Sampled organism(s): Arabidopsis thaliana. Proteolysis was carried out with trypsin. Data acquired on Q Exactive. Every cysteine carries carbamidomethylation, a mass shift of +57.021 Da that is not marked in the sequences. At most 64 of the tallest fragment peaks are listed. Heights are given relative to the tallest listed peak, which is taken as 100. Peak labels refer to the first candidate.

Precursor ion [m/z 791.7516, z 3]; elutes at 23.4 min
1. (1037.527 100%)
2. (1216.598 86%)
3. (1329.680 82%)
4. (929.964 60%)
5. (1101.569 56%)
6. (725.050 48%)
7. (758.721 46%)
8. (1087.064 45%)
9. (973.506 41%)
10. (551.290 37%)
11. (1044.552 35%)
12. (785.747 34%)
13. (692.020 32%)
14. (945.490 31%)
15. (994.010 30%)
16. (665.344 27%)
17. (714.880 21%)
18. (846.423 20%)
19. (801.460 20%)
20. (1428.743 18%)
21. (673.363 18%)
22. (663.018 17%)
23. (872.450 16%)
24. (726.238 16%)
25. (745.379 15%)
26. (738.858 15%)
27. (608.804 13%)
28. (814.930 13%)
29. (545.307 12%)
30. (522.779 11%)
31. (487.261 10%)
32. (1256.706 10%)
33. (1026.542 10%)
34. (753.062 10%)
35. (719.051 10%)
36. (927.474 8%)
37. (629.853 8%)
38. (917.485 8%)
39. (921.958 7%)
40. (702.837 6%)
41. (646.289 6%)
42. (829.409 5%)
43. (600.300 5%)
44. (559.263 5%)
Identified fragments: y(20)^2+ at 1037.527, y(12) at 1216.598, b(13) at 1329.680, y(18)^2+ at 929.964, y(11) at 1101.569, y(22)^3+ at 758.721, y(21)^2+ at 1087.064, y(9) at 973.506, y(11)^2+ at 551.290, b(10) at 1044.552, parent-H2O^3+ at 785.747, y(20)^3+ at 692.020, b(9) at 945.490, y(19)^2+ at 994.010, b(13)^2+ at 665.344, y(14)^2+ at 714.880, b(8) at 846.423, y(7) at 801.460, y(14) at 1428.743, y(6) at 673.363, y(17)^2+ at 872.450, b(7) at 745.379, y(12)^2+ at 608.804, y(16)^2+ at 814.930, y(5) at 545.307, b(10)^2+ at 522.779, y(9)^2+ at 487.261, b(10)-H2O at 1026.542, b(9)-H2O at 927.474, b(8)-NH3 at 829.409
Shortlist:
1. VTVSKDDTVVLDGAGDKQAIGER, 99%
Mods: none | Elemental formula: C99H169N29O38 | Calculated monoisotopic mass: 2372.2183 Da | Backbone bonds with an ion: 17 of 22 | Stretches of unproven order: G15-D16, A19-R23